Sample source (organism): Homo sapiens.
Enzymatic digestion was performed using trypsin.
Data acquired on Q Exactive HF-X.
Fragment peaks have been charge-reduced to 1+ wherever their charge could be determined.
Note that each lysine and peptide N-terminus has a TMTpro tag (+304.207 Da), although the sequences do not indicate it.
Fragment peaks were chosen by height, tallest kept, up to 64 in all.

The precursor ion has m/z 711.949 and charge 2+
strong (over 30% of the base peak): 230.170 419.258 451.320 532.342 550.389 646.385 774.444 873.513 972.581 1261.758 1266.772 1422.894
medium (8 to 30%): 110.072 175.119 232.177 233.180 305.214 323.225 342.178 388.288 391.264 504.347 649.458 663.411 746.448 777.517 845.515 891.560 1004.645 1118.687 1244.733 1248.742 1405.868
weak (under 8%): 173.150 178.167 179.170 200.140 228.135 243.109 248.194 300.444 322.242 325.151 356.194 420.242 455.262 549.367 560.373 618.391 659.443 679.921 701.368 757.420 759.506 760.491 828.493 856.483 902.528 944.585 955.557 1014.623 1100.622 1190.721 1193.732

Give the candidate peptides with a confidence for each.
NINQVVK
P(correct): 99%

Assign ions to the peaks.
200.140,internal IN-CO
228.135,internal IN
243.109,internal NQ
305.214,tag ion
342.178,internal NQV
356.194,internal INQ
391.264,a1
419.258,b1
451.320,y1
455.262,internal INQV
504.347,a2
532.342,b2
550.389,y2
618.391,a3
646.385,b3
649.458,y3
746.448,a4
757.420,b4-NH3
759.506,y4-H2O
760.491,y4-NH3
774.444,b4
777.517,y4
845.515,a5
856.483,b5-NH3
873.513,b5
891.560,y5
944.585,a6
955.557,b6-NH3
972.581,b6
1004.645,y6
1422.894,precursor

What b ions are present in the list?
b1, b2, b3, b4, b5 and b6.